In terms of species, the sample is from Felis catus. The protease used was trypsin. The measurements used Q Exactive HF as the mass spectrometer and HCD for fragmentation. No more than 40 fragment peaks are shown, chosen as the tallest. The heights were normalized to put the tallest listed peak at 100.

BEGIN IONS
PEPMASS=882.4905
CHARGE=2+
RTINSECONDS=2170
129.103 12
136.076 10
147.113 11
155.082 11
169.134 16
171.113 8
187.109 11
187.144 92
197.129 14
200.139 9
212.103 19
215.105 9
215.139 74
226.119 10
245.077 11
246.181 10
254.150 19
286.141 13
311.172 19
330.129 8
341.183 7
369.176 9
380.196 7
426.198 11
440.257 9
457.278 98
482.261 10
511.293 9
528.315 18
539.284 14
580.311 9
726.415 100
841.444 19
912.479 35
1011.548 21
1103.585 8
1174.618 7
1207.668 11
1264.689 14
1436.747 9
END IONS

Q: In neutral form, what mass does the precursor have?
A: The expression (m/z − 1.00728) × 2 evaluates to 1762.966 Da.

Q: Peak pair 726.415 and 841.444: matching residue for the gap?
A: gap=115.029; residue=aspartate (D); residue mass=115.027

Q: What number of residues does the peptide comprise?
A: Its length is 18 residues.

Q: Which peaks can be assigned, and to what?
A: {"y1-H2O": 129.103, "y1": 147.113, "int GP": 155.082, "int LG": 171.113, "a2": 187.144, "b2-H2O": 197.129, "int PN": 212.103, "b2": 215.139, "y2": 246.181, "int GPV": 254.150, "int LGD": 286.141, "int PNV": 311.172, "int DGPV": 369.176, "y4": 457.278, "b5-H2O": 482.261, "y5-NH3": 511.293, "y5": 528.315, "b6-H2O": 539.284, "int PTAPNV": 580.311, "y7": 726.415, "y8": 841.444, "y9": 912.479, "y10": 1011.548, "y12": 1207.668, "y13": 1264.689, "y15": 1436.747}

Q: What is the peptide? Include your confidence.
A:
- TLLGDGPVVADPTAPNVK, probability 0.99

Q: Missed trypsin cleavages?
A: Zero missed sites.

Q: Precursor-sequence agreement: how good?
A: The computed m/z is 882.4805; the error is therefore +11.3 ppm.